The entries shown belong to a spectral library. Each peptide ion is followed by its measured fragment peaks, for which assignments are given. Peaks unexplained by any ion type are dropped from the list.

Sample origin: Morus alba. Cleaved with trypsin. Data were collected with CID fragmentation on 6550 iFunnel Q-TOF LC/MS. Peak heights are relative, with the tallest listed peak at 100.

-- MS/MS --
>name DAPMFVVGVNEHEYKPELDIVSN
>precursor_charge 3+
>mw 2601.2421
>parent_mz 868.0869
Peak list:
60.044	16 "immonium S"
70.064	67 "immonium P"
86.095	14 "immonium L/I"
133.059	42 "y1+"
159.076	57 "a2+"
187.069	12 "b2+"
201.102	26 "internal PM-CO"
203.067	47 "y2-NH3+"
220.092	100 "y2+"
229.099	37 "internal PM"
319.157	15 "y3+"
376.167	16 "internal PMF"
415.169	13 "b4+"
661.310	12 "b6+"
806.060	53 "y21+++"
893.428	19 "y15++"
921.932	16 "y16++"
971.473	28 "y17++"
1021.015	30 "y18++"
1077.012	14 "b19-H2O++"
1086.024	14 "b19++"
1094.537	23 "y19++"
1142.551	21 "b20++"
1160.050	14 "y20++"
1192.069	15 "b21++"
1208.597	14 "y21++"
Estimated probability: 99%

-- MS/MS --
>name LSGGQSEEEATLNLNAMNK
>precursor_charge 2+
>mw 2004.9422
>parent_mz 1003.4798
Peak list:
86.094	32 "immonium L/I"
243.110	29 "internal GGQ"
261.154	100 "y2+"
392.195	64 "y3+"
415.231	26 "a5+"
443.229	53 "b5+"
463.225	44 "y4+"
577.275	57 "y5+"
641.295	24 "b7-H2O+"
659.307	25 "b7+"
770.319	29 "b8-H2O+"
788.338	33 "b8+"
804.397	59 "y7+"
903.432	45 "y17++"
917.383	81 "b9+"
917.480	43 "y8+"
988.402	26 "b10+"
994.489	40 "parent-H2O++"
994.977	47 "parent-NH3++"
1018.541	56 "y9+"
1089.583	31 "y10+"
1202.571	25 "b12+"
1218.613	34 "y11+"
1347.666	25 "y12+"
1348.675	30 "y12+ 13C"
1563.746	32 "y14+"
Estimated probability: 99%